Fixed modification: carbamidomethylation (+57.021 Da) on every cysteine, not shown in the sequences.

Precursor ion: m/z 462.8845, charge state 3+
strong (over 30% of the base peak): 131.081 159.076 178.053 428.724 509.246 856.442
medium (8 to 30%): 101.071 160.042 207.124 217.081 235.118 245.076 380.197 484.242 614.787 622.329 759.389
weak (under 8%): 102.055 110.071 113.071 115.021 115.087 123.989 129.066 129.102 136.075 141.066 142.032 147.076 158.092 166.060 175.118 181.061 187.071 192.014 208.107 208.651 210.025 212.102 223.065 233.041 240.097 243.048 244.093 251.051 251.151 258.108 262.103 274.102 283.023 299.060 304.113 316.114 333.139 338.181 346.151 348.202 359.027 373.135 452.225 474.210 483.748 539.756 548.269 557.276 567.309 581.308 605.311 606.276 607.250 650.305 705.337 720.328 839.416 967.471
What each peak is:
| m/z | ion |
|---|---|
| 175.118 | y1 |
| 338.181 | y2 |
| 452.225 | y3 |
| 509.246 | y4 |
| 622.329 | y5 |
| 759.389 | y6 |
| 380.197 | y6^2 |
| 856.442 | y7 |
| 428.724 | y7^2 |
| 557.276 | y9^2 |
| 614.787 | y10^2 |
| 650.305 | y11^2 |
| 159.076 | b2 |
| 274.102 | b3 |
| 158.092 | y1-NH3 |
| 839.416 | y7-NH3 |
| 967.471 | y8-NH3 |
| 484.242 | y8-NH3^2 |
| 548.269 | y9-H2O^2 |
| 606.276 | y10-NH3^2 |
| 141.066 | b2-H2O |
| 131.081 | a2 |
| 187.071 | AD internal |
| 207.124 | PH-CO internal |
| 217.081 | DE-CO internal |
| 235.118 | PH internal |
| 240.097 | EQ-H2O internal |
| 245.076 | DE internal |
| 251.151 | HI internal |
| 258.108 | EQ internal |
| 316.114 | ADE internal |
| 348.202 | PHI internal |
| 373.135 | DEQ internal |
| 101.071 | imm. Q |
| 102.055 | imm. E |
| 110.071 | imm. H |
| 136.075 | imm. Y |
Proposed sequence: SADEQPHIGNYR, almost certain
Modified residues: none
Chemical formula: C58H87N19O21
Theoretical neutral mass: 1385.6324 Da
Precursor error: -0.5 ppm
Matched intensity: 76%
From protein: Serine/threonine-protein kinase MARK2 (MARK2, Q7KZI7)
Residues: 43-54
Precursor neutral mass: 1385.632 Da
Peptide ends: one end was not made by the enzyme

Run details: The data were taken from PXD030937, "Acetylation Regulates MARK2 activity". In terms of species, the sample is from Homo sapiens. The sample: strain: 293A; material: immunopurified MARK2 gel band from transfected cells; genotype: MARK2-K82R (kinase inactive) overexpression. The sample was digested using trypsin. Instrument and fragmentation method: Q Exactive HF, HCD.